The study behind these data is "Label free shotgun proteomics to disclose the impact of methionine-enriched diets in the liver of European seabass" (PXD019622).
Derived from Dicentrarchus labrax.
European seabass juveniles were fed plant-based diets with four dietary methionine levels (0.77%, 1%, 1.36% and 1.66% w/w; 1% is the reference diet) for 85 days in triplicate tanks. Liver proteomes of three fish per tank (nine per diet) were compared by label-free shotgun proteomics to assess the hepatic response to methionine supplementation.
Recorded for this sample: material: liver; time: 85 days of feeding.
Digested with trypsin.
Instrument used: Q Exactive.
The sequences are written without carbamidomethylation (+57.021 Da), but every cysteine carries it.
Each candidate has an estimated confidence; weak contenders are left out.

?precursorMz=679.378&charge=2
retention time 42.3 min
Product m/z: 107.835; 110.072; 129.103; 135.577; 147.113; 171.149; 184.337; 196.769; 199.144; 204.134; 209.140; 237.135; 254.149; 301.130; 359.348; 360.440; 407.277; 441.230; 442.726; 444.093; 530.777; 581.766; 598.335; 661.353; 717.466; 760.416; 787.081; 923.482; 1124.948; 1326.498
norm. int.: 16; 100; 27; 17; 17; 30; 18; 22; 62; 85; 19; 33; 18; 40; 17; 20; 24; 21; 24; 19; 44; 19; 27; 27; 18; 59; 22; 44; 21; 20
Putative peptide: VVVHYVGTLADGK - 0.99
Modified residues: none
Formula: C62H100N16O18
Bond coverage: 7 of 12
Source protein: peptidylprolyl isomerase (LOC127377443, A0A8C4IBI9)
Order not shown by the fragments: G7-D11
Assignments: 147.113: y1 | 204.134: y2 | 661.353: y7 | 760.416: y8 | 923.482: y9 | 530.777: y10 2+ | 199.144: b2 | 598.335: b5 | 129.103: y1-H2O | 171.149: a2 | 209.140: int VH-CO | 237.135: int VH | 301.130: int HY | 110.072: imm H